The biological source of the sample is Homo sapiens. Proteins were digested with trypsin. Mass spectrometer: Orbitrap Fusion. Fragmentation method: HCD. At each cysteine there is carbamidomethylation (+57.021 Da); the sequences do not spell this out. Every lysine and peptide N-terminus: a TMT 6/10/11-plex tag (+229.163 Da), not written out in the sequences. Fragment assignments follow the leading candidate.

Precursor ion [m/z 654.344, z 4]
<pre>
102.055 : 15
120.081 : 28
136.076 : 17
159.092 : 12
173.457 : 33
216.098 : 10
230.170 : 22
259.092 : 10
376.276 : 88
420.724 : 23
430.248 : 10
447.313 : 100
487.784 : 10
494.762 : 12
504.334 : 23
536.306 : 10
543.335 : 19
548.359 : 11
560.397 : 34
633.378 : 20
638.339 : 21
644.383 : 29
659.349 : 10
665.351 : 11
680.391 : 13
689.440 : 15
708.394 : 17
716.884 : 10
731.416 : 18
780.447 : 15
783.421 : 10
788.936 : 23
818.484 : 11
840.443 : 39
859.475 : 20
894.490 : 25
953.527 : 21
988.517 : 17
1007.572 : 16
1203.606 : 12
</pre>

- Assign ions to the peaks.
  376.276 is y1 +K, 447.313 is y2 +A, 560.397 is y3 +L, 689.440 is y4 +E, 818.484 is y5 +E, 430.248 is b2 +AE, 543.335 is b3 +L, 644.383 is b4 +T, 731.416 is b5 +S, 859.475 is b6 +Q, 988.517 is b7 +E, 1203.606 is b9 +SQ, 216.098 is internal SQ, 259.092 is internal EE, 102.055 is imm E, 136.076 is imm Y, 230.170 is whole tag

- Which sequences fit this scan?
  AELTSQESQISTYEEELAK
Conf.: 99%
Probable second peptide in the scan: GDGPVQGIINFEQK, charge 3, m/z 654.04; its peaks: 504.334 is y2, 633.378 is y3, 780.447 is y4, 783.421 is b6, 840.443 is b7, 894.490 is y5, 953.527 is b8, 1007.572 is y6